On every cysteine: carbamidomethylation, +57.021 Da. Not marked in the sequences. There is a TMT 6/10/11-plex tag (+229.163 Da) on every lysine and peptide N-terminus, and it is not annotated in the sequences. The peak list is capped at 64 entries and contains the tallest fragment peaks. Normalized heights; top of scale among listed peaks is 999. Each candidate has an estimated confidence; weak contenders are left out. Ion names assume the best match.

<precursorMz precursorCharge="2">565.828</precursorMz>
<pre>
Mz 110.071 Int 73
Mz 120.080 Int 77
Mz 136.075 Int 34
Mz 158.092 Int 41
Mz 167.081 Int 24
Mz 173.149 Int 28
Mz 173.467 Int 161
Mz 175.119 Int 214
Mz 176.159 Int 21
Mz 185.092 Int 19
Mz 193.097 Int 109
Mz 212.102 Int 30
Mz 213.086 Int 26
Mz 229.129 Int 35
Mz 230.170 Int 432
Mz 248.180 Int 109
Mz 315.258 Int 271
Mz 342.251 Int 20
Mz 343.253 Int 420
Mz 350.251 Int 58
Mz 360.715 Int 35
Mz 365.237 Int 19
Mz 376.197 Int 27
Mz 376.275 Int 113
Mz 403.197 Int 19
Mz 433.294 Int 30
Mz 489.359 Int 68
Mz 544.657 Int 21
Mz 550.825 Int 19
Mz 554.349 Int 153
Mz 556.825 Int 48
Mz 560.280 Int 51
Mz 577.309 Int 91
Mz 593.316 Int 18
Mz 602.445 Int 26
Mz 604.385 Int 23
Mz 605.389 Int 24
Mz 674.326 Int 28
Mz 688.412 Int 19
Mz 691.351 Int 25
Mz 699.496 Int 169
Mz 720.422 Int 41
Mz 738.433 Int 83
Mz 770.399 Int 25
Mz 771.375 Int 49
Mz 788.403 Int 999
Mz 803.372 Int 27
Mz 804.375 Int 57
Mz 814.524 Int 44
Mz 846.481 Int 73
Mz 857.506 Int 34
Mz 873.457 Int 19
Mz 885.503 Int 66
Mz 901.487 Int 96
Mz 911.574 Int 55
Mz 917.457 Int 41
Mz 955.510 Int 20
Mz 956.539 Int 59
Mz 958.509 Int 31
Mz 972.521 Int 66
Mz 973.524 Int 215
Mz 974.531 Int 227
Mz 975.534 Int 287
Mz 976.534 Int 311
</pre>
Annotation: 175.119 -> y1 +R; 577.309 -> y5; 691.351 -> y6 +N; 788.403 -> y7 +P; 343.253 -> b1 +L; 554.349 -> b3 +PN; 738.433 -> b5 +PS; 885.503 -> b6 +F; 956.539 -> b7 +A; 158.092 -> y1-NH3; 229.129 -> y2-NH3; 376.197 -> y3-NH3; 560.280 -> y5-NH3; 674.326 -> y6-NH3; 770.399 -> y7-H2O; 771.375 -> y7-NH3; 720.422 -> b5-H2O; 315.258 -> a1; 857.506 -> a6; 556.825 -> precursor-H2O^2; 167.081 -> int PS-H2O; 185.092 -> int PS; 212.102 -> int PN; 403.197 -> int PSFA; 120.080 -> immonium F; 230.170 -> cleaved tag
Assignment: LPNPSFAR
Reliability: confident, 99%
Modified residues: only the fixed ones
Theoretical neutral mass: 1129.6447 Da
Matched intensity: 55%
Bond coverage: 6 of 7
Protein match: Protein CFT1 (CTHT_0058560, G0SCW0)
Location: 894-901
Species: Chaetomium thermophilum
Neutral mass: 1129.641 Da

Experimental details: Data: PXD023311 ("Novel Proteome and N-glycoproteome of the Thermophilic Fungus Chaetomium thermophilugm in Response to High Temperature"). In terms of species, the sample is from Thermochaetoides thermophila. Sample conditions: strain: CGMCC 3.17990; material: mycelium; medium: CCM medium; time: 3 days growth; temperature: 30, 50 and 55 °C mixed in one TMT set; fraction: 12. Enzyme: trypsin. Which instrument and fragmentation? Q Exactive Plus and HCD.